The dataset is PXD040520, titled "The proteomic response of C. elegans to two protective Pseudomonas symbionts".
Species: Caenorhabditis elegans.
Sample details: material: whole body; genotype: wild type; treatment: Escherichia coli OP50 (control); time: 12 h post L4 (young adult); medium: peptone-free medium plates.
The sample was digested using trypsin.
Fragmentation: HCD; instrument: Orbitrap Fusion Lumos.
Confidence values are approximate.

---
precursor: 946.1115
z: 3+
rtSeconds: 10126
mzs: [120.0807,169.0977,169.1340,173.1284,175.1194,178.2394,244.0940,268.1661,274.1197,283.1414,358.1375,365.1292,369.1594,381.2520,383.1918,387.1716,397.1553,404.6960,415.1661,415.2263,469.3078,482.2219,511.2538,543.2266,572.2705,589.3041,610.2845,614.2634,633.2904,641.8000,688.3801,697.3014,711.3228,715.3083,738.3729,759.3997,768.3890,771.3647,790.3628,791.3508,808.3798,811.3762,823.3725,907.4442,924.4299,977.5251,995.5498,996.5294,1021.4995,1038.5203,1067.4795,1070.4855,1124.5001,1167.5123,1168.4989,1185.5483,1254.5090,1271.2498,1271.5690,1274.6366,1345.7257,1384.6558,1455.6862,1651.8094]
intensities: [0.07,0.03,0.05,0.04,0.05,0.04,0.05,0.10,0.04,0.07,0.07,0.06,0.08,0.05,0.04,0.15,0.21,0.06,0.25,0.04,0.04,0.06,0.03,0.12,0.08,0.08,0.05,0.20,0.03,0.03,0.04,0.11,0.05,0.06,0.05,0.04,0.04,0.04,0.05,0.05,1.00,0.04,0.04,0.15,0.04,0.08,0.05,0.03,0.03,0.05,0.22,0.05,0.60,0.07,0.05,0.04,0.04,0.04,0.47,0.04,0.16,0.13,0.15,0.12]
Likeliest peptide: C[+39.9949]ASIQATLNQDPVAIFGC[+57.0215]VPTQFC[+57.0215]R
Probability: 70%
Peak assignments:
ion	m/z
y1	175.1194
y3	482.2219
y4	610.2845
y5	711.3228
y6	808.3798
y6^2	404.6960
y7	907.4442
y8	1067.4795
y9	1124.5001
y10	1271.5690
y11	1384.6558
y12	1455.6862
y14	1651.8094
b4	415.1661
b5	543.2266
b6	614.2634
b7	715.3083
b10	1070.4855
y6-18	790.3628
y6-17	791.3508
b4-18	397.1553
b7-18	697.3014
b8-17	811.3762
b9-18	924.4299
b11-18	1167.5123
b11-17	1168.4989
a4	387.1716
internal QD	244.0940
internal PVA	268.1661
internal NQD	358.1375
internal FGC[+57.0215]	365.1292
internal PVAI	381.2520
internal DPVA	383.1918
imm. F	120.0807